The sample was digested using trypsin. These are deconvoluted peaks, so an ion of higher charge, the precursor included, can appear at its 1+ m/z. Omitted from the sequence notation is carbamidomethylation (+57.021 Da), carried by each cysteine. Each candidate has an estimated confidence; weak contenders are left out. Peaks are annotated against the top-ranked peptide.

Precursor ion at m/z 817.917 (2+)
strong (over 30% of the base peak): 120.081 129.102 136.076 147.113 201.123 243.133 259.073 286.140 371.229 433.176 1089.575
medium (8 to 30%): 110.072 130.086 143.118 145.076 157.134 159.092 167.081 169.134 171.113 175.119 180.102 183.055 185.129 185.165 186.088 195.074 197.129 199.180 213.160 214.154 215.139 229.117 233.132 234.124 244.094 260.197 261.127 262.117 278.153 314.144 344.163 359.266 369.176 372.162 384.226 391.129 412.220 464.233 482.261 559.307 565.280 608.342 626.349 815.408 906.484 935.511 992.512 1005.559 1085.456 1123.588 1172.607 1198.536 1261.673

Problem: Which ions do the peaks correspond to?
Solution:
  147.11 y_1 +K
  278.15 y_2 +M
  464.23 y_3 +W
  565.28 y_4 +T
  1089.58 y_10
  171.11 b_2 +LG
  286.14 b_3 +D
  129.10 y_1-H2O
  130.09 y_1-NH3
  261.13 y_2-NH3
  1172.61 y_11-CH4SO
  482.26 b_5-CH4SO
  143.12 a_2
  371.23 int. SGLL
  412.22 int. PGSGL
  433.18 int. GDIM[Oxidation]
  159.09 imm(W)

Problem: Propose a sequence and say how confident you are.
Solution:
* LGDIM[Oxidation]PGSGLLTWMK: 99%

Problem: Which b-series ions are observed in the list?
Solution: b2 and b3.

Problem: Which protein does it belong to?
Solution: Protein PRRC1 (LOC118266379, A0A9R0EUZ5, Spodoptera frugiperda), residues 135 to 149; it is shared, with other genes numbering 1.